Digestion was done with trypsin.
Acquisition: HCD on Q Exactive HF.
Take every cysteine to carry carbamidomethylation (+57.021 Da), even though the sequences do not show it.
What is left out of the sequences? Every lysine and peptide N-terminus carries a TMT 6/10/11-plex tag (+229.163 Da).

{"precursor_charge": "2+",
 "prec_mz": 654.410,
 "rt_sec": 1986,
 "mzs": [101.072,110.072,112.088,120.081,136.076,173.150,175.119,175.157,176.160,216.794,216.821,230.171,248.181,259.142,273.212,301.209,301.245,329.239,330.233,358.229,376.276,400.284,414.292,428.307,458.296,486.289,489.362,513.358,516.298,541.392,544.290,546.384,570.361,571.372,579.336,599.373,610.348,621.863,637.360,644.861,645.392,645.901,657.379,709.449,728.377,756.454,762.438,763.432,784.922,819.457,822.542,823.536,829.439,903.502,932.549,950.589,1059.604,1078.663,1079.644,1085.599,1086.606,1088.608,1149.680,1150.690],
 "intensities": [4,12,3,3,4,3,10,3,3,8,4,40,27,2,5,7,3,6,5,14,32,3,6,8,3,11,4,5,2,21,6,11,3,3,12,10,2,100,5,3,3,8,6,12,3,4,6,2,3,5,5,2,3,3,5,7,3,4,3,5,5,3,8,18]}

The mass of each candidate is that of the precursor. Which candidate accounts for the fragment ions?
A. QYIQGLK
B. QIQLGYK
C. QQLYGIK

C: QQLYGIK.

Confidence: 0.99
Peaks accounted for: 230.171 [tag ion], 376.276 [y1], 358.229 [b1], 709.449 [y4], 546.384 [y3], 486.289 [b2], 599.373 [b3], 645.901 [precursor-NH3++], 950.589 [y6], 762.438 [b4], 822.542 [y5], 932.549 [b6], 819.457 [b5], 330.233 [a1], 136.076 [immonium Y], 101.072 [immonium Q], 489.362 [y2], 571.372 [a3], 458.296 [a2]